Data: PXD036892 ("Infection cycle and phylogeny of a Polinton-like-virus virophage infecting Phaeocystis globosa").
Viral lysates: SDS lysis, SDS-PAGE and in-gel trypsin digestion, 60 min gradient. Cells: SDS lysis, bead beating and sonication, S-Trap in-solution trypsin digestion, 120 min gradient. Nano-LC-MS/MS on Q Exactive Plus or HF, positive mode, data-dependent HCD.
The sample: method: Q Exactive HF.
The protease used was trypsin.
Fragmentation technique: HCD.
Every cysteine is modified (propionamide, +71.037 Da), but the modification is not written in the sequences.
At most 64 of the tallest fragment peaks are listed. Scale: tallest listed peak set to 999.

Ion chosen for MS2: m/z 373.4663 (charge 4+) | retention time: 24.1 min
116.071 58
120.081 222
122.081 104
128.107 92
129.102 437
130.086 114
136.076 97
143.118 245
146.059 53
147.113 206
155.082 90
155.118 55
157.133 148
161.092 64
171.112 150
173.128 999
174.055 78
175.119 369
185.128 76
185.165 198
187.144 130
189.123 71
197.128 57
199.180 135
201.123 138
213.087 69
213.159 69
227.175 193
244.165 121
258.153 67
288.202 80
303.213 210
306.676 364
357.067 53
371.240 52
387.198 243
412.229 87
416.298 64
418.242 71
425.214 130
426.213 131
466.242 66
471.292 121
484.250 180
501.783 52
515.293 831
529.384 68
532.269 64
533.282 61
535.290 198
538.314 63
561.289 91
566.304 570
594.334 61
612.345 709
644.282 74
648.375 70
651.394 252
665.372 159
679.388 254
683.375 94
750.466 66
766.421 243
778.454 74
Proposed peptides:
1. TVGRPTPGLPPDRK, probability 99%
Mods: none | Chemical formula: C65H111N21O19 | Error: -0.3 ppm | Share of listed intensity explained: 43% | Bond coverage: 7 of 13 | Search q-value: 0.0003 | Source protein: Small nuclear ribonucleoprotein Sm D3 (PANT1444_LOCUS21722, A0A7S0I635) | Position in protein: 141-154 | Neutral mass: 1489.836 Da | Stretches of unproven order: T1-V2, G3-T6, P7-G8, L9-P10
Ions assigned: 147.11 -> y(1) | 303.21 -> y(2) | 418.24 -> y(3) | 515.29 -> y(4) | 258.15 -> y(4)^2 | 201.12 -> b(2) | 612.35 -> b(6) | 306.68 -> b(6)^2 | 766.42 -> b(8) | 129.10 -> y(1)-18 | 130.09 -> y(1)-17 | 594.33 -> b(6)-18 | 173.13 -> a(2) | 412.23 -> int. GRPT | 466.24 -> int. PPDR